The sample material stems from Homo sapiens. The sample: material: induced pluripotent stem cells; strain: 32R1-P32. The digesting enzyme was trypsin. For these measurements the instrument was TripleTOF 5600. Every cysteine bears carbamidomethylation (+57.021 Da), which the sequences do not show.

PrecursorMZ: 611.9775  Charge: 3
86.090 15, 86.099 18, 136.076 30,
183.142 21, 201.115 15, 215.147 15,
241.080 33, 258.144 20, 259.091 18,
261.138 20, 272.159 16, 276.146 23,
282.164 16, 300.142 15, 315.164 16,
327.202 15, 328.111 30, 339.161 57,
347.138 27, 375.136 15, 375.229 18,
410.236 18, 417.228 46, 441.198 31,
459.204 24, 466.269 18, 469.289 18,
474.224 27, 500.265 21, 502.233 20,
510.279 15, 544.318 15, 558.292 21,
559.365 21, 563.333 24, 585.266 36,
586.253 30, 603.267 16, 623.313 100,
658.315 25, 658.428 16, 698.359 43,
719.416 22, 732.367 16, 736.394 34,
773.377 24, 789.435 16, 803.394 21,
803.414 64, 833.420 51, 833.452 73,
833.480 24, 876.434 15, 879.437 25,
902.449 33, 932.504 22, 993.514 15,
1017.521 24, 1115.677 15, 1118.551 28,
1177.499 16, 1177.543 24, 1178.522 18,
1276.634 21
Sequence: (pyro)-QLNYTIGEVPISFVDR
How sure: 99%
Not ruled out: none
Modifications: cyclisation to pyroglutamate on the N-terminus
Calculated monoisotopic mass: 1832.9309 Da
Error: -11.0 ppm
Intensity explained: 35%
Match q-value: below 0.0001
From protein: Dolichol-phosphate mannosyltransferase subunit 1 (DPM1, O60762)
Taxon: Homo sapiens
Identified fragments: immonium L/I = 86.099; immonium Y = 136.076; int(TIG) = 272.159; b3 = 339.161; y7++ = 417.228; b4 = 502.233; b5-H2O = 585.266; b5-NH3 = 586.253; b5 = 603.267; y5 = 623.313; b6-H2O = 698.359; y6 = 736.394; b7 = 773.377; y7 = 833.452; y8 = 932.504